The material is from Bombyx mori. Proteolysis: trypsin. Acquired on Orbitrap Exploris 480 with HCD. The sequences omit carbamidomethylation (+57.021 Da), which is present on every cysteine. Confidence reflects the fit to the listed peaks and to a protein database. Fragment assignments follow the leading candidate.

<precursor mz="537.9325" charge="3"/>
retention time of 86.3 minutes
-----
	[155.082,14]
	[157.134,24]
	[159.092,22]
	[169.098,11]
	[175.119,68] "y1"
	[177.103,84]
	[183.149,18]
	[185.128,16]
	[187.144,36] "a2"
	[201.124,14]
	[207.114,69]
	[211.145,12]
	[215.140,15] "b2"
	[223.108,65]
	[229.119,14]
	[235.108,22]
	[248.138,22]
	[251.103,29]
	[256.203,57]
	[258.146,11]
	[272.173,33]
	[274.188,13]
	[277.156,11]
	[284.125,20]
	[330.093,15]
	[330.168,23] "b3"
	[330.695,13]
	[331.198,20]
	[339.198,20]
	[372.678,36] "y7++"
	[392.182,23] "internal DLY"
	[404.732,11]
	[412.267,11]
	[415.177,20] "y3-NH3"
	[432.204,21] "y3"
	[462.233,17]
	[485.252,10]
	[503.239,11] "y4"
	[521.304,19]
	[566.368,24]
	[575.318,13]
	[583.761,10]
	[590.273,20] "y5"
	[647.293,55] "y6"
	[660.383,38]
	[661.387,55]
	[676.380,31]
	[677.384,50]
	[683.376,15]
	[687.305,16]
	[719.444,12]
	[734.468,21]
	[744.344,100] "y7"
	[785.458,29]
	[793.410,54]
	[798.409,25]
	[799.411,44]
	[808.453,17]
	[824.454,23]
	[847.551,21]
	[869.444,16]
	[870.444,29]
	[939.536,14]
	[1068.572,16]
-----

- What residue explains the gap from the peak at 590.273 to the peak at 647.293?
  The observed gap, 57.020, agrees with the residue mass of glycine (G), 57.021.

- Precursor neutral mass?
  With 1.00728 as the proton mass, (m/z − 1.00728) × 3 = 1610.776 Da.

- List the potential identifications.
  TIDLYYVPGSAPCR
Probability: 0.99
Close rivals: nothing close